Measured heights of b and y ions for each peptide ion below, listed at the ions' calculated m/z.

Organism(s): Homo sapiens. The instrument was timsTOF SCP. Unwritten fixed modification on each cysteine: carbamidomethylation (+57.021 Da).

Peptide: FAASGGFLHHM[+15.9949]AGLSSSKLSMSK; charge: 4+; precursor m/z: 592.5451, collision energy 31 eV
> m=219.113 i=63 b2
> m=234.145 i=53 y2
> m=365.185 i=95 y3
> m=377.182 i=55 b4
> m=390.718 i=58 y7^2+
> m=434.234 i=44 y8^2+
> m=452.217 i=55 y4
> m=477.750 i=67 y9^2+
> m=491.225 i=75 b6
> m=565.301 i=51 y5
> m=598.321 i=100 y12^2+
> m=638.293 i=96 b7
> m=671.839 i=95 y13^2+
> m=693.396 i=26 y6
> m=740.368 i=52 y14^2+
> m=750.856 i=80 b15^2+
> m=780.428 i=12 y7
> m=808.898 i=69 y15^2+
> m=954.492 i=71 y9
> m=995.995 i=82 y19^2+
> m=1195.635 i=11 y12

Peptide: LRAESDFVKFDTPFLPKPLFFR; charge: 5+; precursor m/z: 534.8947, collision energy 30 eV
> m=270.192 i=79 b2
> m=336.669 i=42 b6^2+
> m=340.200 i=100 y5^2+
> m=341.230 i=42 b3
> m=469.256 i=56 y3
> m=470.272 i=61 b4
> m=509.316 i=79 y8^2+
> m=557.304 i=52 b5
> m=582.340 i=41 y4
> m=654.833 i=86 b11^2+
> m=672.331 i=77 b6
> m=679.393 i=80 y5
> m=705.357 i=39 b12^2+
> m=807.488 i=44 y6
> m=904.540 i=55 y7
> m=918.468 i=56 b8
> m=1017.624 i=29 y8

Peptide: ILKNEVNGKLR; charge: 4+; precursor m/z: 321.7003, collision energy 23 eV
> m=288.203 i=100 y2
> m=473.319 i=75 y4
> m=587.362 i=81 y5
> m=686.431 i=31 y6
> m=929.516 i=65 y8

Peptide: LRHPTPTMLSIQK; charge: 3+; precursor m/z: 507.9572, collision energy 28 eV
> m=252.656 i=27 b4^2+
> m=270.192 i=43 b2
> m=275.171 i=32 y2
> m=303.180 i=100 b5^2+
> m=388.255 i=31 y3
> m=402.230 i=26 b7^2+
> m=407.251 i=88 b3
> m=459.260 i=33 y8^2+
> m=467.750 i=42 b8^2+
> m=475.287 i=33 y4
> m=504.304 i=15 b4
> m=524.292 i=24 b9^2+
> m=567.808 i=33 b10^2+
> m=588.372 i=18 y5
> m=605.352 i=46 b5
> m=719.412 i=22 y6
> m=803.452 i=19 b7
> m=820.460 i=29 y7
> m=917.512 i=21 y8
> m=934.493 i=13 b8
> m=1018.560 i=14 y9